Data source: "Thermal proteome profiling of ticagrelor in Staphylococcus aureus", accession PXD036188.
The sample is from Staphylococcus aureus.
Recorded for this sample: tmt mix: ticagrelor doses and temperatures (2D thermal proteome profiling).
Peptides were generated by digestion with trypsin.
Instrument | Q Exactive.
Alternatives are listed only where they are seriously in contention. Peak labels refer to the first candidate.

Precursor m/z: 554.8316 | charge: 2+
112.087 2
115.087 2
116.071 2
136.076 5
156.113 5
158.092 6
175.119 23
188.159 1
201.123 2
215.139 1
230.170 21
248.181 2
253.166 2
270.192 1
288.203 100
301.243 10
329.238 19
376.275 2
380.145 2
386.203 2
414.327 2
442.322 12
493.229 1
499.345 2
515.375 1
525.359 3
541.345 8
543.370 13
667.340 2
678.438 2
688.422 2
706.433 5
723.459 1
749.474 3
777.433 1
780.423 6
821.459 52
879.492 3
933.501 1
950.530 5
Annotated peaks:
y(1): 175.12
y(2): 288.20
y(5): 667.34
y(6): 780.42
b(1): 329.24
b(2): 442.32
b(3): 543.37
b(4): 706.43
b(5): 821.46
y(1)-NH3: 158.09
y(2)-H2O: 270.19
y(3)-NH3: 386.20
b(3)-H2O: 525.36
b(4)-H2O: 688.42
a(1): 301.24
a(2): 414.33
a(3): 515.38
a(4): 678.44
int LT: 215.14
int TYD: 380.15
int LTYD: 493.23
imm R-NH3: 112.09
imm Y: 136.08
cleaved tag: 230.17
Best match: (+229.16)-VLTYDLR
Confidence in the match: weak
Other candidates: (+229.16)-VITYDLR (weak)
The I/L forms fit the peaks equally well.
Precursor neutral mass: 1107.649 Da